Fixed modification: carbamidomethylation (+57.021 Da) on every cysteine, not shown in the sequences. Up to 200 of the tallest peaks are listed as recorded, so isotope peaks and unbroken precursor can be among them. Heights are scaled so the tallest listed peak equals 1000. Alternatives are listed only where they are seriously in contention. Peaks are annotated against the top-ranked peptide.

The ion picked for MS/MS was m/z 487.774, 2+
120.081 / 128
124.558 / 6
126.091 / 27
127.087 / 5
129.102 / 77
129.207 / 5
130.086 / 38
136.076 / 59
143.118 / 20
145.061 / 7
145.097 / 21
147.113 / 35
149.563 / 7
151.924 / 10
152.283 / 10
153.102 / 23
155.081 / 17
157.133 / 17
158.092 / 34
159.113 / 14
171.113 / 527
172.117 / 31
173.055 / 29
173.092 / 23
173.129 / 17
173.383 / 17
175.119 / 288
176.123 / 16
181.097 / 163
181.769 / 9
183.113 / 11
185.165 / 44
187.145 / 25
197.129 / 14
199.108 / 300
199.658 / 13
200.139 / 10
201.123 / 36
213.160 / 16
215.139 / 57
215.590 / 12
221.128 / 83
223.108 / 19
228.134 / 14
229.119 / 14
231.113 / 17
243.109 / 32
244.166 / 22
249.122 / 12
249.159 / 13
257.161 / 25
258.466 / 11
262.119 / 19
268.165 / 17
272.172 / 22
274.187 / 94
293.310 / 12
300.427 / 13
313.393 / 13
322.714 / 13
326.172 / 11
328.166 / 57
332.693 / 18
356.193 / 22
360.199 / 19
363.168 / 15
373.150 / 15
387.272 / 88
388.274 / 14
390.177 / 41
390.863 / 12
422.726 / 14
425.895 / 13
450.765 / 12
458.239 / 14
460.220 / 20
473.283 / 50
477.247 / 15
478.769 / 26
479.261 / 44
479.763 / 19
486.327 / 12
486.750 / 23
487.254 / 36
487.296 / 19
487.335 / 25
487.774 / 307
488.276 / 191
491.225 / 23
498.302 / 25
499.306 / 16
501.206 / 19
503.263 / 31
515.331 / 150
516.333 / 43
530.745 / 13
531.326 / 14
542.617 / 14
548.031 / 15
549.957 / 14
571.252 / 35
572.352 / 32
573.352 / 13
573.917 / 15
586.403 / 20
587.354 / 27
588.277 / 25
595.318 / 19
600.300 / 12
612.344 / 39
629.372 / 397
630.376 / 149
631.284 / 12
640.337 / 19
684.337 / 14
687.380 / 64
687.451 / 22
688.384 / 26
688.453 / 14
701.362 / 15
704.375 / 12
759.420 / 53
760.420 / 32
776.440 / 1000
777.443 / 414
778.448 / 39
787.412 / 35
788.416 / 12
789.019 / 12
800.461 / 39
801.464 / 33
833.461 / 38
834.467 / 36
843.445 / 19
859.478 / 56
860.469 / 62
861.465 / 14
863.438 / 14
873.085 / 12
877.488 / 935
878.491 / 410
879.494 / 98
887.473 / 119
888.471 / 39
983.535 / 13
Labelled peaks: 120.081 (imm(F)), 158.092 (y1-NH3), 171.113 (a2), 172.117 (a2 13C), 175.119 (y1), 176.123 (y1 13C), 181.097 (b2-H2O), 185.165 (int(LV-CO)), 199.108 (b2), 213.160 (int(LV)), 221.128 (int(TF-CO)), 231.113 (int(TF-H2O)), 243.109 (int(NQ)), 249.122 (int(TF)), 257.161 (y2-NH3), 262.119 (int(FN)), 274.187 (y2), 328.166 (b3-H2O), 356.193 (int(NQL)), 363.168 (int(TFN)), 387.272 (y3), 388.274 (y3 13C), 390.177 (int(FNQ)), 460.220 (b4), 478.769 (parent-H2O(2+)), 479.261 (parent-NH3(2+)), 479.763 (parent-NH3(2+) 13C), 487.774 (parent(2+)), 488.276 (parent(2+) 13C), 491.225 (int(TFNQ)), 498.302 (y4-NH3), 499.306 (y4-NH3 13C), 503.263 (int(FNQL)), 515.331 (y4), 516.333 (y4 13C), 571.252 (b5-NH3), 588.277 (b5), 612.344 (y5-NH3), 629.372 (y5), 630.376 (y5 13C), 684.337 (b6-NH3), 701.362 (b6), 759.420 (y6-NH3), 760.420 (y6-NH3 13C), 776.440 (y6), 777.443 (y6 13C), 778.448 (y6 13C2), 859.478 (y7-H2O), 860.469 (y7-NH3), 861.465 (y7-NH3 13C), 877.488 (y7), 878.491 (y7 13C), 879.494 (y7 13C2)
Best match: PTFNQLVR
Confidence in the match: high
Explained intensity: 77% | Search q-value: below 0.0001 | Observed mass: 973.533 Da | Stretches of unproven order: none

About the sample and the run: Sample details: organism: human gut microbiota; material: fecal microbes (stool). The digest was prepared with trypsin. The instrument was Orbitrap Fusion, and the fragmentation method was HCD.